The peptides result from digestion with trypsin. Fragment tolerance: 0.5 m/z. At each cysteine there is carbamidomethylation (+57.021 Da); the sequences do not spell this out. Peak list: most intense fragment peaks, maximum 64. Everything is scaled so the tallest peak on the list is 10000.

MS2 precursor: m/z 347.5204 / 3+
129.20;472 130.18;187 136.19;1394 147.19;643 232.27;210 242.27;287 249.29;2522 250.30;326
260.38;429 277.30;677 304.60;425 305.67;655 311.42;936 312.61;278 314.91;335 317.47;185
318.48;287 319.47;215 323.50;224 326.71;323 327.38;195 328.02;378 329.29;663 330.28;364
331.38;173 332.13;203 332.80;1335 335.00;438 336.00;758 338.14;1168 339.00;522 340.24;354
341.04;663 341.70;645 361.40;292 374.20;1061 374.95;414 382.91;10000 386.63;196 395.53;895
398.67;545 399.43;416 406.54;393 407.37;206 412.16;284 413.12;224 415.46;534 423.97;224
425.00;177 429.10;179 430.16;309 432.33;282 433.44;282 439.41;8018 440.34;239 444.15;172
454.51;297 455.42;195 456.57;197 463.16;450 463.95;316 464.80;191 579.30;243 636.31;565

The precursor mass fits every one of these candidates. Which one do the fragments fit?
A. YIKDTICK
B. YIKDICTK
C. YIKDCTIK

C.

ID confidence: near certain
Marked peaks: 147.19: y1, 260.38: y2, 361.40: y3, 636.31: y5, 382.91: y6(2+), 439.41: y7(2+), 277.30: b2, 249.29: a2, 136.19: immonium Y